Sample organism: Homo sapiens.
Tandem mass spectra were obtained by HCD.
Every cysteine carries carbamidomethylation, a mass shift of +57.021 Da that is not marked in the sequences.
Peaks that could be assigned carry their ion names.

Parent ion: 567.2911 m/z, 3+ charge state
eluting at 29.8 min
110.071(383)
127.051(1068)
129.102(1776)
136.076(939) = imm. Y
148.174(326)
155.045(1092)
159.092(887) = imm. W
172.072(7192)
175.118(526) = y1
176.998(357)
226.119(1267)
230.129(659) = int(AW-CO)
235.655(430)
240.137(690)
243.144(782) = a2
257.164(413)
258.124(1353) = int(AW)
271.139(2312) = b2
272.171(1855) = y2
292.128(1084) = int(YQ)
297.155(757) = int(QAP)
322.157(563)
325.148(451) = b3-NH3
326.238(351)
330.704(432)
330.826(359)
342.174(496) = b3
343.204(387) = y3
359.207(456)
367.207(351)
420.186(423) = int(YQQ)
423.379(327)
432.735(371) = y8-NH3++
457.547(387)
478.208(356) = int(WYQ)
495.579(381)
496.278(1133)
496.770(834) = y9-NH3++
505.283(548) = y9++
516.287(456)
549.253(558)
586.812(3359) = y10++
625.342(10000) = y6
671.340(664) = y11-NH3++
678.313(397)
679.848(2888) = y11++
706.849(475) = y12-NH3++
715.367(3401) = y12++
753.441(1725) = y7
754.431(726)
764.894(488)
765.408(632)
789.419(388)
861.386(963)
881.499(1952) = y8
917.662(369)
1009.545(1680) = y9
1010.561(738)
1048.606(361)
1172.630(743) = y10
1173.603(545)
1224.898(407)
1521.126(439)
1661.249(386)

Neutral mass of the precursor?
Neutral mass: 1698.851 Da; formula: (m/z − 1.00728) × 3.

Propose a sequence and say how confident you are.
[+43.0058]-NLAWYQQKPGQAPR [99%]

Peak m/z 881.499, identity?
Identity of m/z 881.499: y8 - the last 8 residues (QKPGQAPR), charge 1+.